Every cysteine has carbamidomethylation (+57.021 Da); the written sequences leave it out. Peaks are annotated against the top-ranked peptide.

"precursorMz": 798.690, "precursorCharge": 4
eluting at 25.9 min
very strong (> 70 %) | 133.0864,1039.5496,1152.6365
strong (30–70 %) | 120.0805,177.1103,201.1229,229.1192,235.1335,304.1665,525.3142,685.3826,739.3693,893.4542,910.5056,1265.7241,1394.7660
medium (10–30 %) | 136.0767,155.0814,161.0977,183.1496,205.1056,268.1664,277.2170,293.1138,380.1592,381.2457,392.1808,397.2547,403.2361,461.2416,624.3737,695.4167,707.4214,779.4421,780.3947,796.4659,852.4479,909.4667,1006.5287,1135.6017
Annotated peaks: 397.2547 y3+ +HIK, 525.3142 y4+ +Q, 624.3737 y5+ +V, 695.4167 y6+ +A, 796.4659 y7+ +T, 910.5056 y8+ +N, 1039.5496 y9+ +E, 1152.6365 y10+ +L, 1265.7241 y11+ +I, 1394.7660 y12+ +E, 229.1192 b2+ +VE, 392.1808 b3+ +Y, 739.3693 b6+ +SFL, 852.4479 b7+ +L, 909.4667 b8+ +G, 1006.5287 b9+ +P, 779.4421 y7-NH3+, 1135.6017 y10-NH3+, 201.1229 a2+, 155.0814 internal GP, 268.1664 internal LGP, 293.1138 internal EY, 304.1665 internal GFV, 381.2457 internal LLGP, 403.2361 internal GFVV, 120.0805 immonium F, 136.0767 immonium Y
Best match: VEYSFLLGPLLGFVVYEILENTAVQHIK [near certain, 99%]
Modified residues: none
Formula: C153H235N33O41
Theoretical neutral mass: 3190.7318 Da
Matched intensity: 70%
Cleavages seen: 16 of 27
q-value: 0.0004
Neutral mass: 3190.731 Da
Residues the ladder does not order: V1-E2, S4-L6, L10-Y16, H26-K28

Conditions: Organism of origin: Bacillus thuringiensis. Digestion of the proteins employed trypsin. Note that the instrument was TripleTOF 6600.